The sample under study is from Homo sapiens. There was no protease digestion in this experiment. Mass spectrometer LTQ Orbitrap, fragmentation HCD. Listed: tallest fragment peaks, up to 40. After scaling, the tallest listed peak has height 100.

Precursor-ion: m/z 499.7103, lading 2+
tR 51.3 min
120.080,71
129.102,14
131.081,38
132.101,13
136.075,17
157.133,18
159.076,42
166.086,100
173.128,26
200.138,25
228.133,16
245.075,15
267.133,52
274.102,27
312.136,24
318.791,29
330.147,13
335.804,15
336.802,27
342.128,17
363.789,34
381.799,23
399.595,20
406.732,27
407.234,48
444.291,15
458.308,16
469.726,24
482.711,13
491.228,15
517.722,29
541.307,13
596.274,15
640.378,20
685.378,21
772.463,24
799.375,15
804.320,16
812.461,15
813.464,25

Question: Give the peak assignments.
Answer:
y1 +F: 166.086
y2 +T: 267.133
y5 +PMT: 596.274
b2 +SA: 159.076
b3 +D: 274.102
a2: 131.081
internal PMT-H2O: 312.136
internal PMT: 330.147
internal DEP: 342.128
Imm-F: 120.080

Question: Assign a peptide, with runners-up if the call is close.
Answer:
* SADEPMTTF 99%

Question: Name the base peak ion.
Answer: What appears at m/z 166.086 is y1, namely the last residue (F), charge 1+.